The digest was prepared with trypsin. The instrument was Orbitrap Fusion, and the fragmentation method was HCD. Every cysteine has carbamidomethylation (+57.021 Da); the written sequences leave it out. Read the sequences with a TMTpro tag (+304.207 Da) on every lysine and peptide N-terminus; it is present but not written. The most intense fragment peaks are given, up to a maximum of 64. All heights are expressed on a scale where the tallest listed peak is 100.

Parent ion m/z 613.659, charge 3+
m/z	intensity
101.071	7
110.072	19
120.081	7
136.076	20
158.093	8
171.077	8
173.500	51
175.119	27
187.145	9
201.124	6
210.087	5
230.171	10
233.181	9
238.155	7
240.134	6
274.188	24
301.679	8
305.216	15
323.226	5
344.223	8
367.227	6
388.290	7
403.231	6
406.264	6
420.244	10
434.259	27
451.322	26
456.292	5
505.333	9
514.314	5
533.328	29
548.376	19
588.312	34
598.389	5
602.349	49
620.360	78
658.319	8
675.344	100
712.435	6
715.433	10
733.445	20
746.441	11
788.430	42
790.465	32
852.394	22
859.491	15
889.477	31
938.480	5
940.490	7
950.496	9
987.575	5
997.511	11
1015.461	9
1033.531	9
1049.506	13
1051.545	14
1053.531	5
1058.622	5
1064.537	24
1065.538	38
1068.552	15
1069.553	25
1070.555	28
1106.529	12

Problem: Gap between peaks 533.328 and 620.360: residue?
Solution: That is a gap of 87.032, so it matches serine (S) (residue mass 87.032).

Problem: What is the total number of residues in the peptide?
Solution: 14 residues.

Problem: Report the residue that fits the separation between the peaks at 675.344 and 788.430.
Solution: Peak-to-peak difference 113.086; matches leucine or isoleucine (L/I), residue mass 113.084.

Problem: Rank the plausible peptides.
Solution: EVSLGCTLSGQEVR (confident, 99%)

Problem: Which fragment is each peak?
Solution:
* 101.071 = imm(Q)
* 158.093 = y1-NH3
* 175.119 = y1
* 201.124 = int SL
* 274.188 = y2
* 305.216 = intact tag
* 403.231 = y3
* 406.264 = a1
* 434.259 = b1
* 505.333 = a2
* 533.328 = b2
* 588.312 = y5
* 602.349 = b3-H2O
* 620.360 = b3
* 658.319 = y6-NH3
* 675.344 = y6
* 715.433 = b4-H2O
* 733.445 = b4
* 788.430 = y7
* 790.465 = b5
* 889.477 = y8
* 950.496 = b6
* 1033.531 = b7-H2O
* 1049.506 = y9
* 1051.545 = b7
* 1106.529 = y10

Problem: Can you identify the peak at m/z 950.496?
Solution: m/z: 950.496 | Ion: b6 | Description: the first 6 residues (EVSLGC), charge 1+

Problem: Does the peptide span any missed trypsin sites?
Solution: Missed sites: 0.

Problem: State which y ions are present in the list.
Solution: y1, y2, y3, y5, y6, y7, y8, y9 and y10.

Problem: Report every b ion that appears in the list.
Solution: b1, b2, b3, b4, b5, b6 and b7.